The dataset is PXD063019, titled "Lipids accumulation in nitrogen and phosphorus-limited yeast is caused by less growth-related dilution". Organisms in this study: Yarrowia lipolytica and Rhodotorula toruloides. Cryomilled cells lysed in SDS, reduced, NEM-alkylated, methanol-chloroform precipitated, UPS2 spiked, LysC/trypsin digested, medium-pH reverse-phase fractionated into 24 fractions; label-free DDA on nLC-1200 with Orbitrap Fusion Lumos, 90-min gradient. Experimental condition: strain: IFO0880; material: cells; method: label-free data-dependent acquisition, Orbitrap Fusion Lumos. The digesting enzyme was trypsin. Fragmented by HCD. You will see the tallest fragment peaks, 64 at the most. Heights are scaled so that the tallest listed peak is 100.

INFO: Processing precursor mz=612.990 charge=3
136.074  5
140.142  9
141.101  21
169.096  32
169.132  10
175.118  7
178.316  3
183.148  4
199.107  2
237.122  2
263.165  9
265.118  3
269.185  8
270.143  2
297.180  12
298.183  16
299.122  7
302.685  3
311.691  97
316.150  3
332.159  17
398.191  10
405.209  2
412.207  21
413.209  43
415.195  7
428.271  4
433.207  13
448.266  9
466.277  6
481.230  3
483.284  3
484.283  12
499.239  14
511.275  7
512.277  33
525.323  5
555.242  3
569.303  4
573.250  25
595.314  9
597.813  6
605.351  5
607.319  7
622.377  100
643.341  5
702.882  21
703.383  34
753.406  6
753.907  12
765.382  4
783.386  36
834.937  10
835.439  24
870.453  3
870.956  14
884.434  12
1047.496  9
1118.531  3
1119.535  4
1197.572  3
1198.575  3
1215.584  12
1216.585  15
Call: PAYTPLPTSATDPPPRR
Confidence: confident, 99%
Modifications: none
Formula: C82H129N23O25
Calculated monoisotopic mass: 1835.9530 Da
Matched intensity: 58%
Bond coverage: 9 of 16
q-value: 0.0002
Peak identities:
imm Y 136.074
a_2 141.101
b_2 169.096
y_1 175.118
int TP 199.107
int YT-CO 237.122
y_4++ 263.165
int YT 265.118
y_5++ 311.691
b_3 332.159
a_4 405.209
b_4-H2O 415.195
y_3 428.271
b_4 433.207
int PPPR 448.266
y_4 525.323
int PTSATD 573.250
y_11++ 597.813
y_5-NH3 605.351
parent-NH3+++ 607.319
y_5 622.377
b_6 643.341
y_13++ 702.882
y_13++ isotope 703.383
y_14++ 753.406
y_15++ 834.937
y_16++ 870.453
b_12-H2O 1197.572
b_12-H2O isotope 1198.575
b_12 1215.584
b_12 isotope 1216.585